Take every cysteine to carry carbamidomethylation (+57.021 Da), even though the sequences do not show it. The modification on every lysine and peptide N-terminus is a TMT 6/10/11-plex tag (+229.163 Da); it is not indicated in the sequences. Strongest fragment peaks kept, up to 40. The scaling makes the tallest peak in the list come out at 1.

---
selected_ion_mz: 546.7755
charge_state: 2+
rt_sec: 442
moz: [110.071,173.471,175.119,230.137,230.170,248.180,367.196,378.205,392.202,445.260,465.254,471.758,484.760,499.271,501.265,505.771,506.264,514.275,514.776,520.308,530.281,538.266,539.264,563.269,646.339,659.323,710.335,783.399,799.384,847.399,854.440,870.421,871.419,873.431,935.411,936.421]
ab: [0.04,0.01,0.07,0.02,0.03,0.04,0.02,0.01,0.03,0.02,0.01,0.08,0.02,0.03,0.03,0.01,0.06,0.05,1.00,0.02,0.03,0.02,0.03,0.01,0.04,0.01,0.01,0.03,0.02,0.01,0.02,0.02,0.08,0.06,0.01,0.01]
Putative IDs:
1. GM[+15.9949]EFHAR (confidence 90%)
Modifications: oxidation on M2
Molecular formula: C44[13C]4H74N13[15N]O13S
Calculated monoisotopic mass: 1091.5385 Da
Matched intensity: 66%
Backbone bonds with an ion: 5 of 6
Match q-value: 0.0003
Stretches of unproven order: G1-M2
Fragment matches:
- p-64(2+), 514.776
- y1, 175.119
- b4-64, 646.339
- immonium H, 110.071
- b5-64, 783.399
- cleaved tag, 230.170
- y4, 530.281
- b3-64, 499.271
- p-17(2+), 538.266
- y5, 659.323
- b4, 710.335
- b5, 847.399
- b3, 563.269

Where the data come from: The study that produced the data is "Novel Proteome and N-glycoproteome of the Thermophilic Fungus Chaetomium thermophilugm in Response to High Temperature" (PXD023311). Species of origin: Thermochaetoides thermophila. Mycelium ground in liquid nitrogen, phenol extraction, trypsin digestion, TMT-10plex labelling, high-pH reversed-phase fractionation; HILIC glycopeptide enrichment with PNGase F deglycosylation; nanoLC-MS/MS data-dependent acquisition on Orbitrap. Recorded for this sample: strain: CGMCC 3.17990; material: mycelium; medium: CCM medium; time: 3 days growth; temperature: 30, 50 and 55 °C mixed in one TMT set; fraction: 13. The sample was digested using trypsin. Data were collected with HCD fragmentation on Q Exactive Plus.